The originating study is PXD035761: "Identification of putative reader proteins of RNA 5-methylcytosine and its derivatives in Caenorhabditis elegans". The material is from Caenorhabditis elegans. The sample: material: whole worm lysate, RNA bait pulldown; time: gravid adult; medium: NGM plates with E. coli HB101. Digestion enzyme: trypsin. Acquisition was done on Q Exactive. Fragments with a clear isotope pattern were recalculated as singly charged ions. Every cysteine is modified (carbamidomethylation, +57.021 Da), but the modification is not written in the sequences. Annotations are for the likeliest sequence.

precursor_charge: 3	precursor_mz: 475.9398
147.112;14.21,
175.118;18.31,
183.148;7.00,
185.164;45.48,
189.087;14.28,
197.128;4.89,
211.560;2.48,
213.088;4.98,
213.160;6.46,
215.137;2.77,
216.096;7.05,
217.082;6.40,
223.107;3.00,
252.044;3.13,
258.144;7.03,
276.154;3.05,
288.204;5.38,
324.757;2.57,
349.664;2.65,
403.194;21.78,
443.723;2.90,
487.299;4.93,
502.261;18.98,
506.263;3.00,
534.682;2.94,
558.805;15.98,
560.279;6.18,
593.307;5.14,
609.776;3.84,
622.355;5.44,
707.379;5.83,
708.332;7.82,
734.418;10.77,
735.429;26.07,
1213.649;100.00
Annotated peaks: 175.118 (y1); 288.204 (y2); 502.261 (y8 2+); 558.805 (y9 2+); 1213.649 (y10); 213.160 (b2); 443.723 (y7-H2O 2+); 185.164 (a2); 189.087 (internal ES-CO); 197.128 (internal VP); 217.082 (internal ES)
Match: LVPLVRESDELR - probable, 90%
PTMs: none
Backbone bonds with an ion: 5 of 11
Precursor neutral mass: 1424.798 Da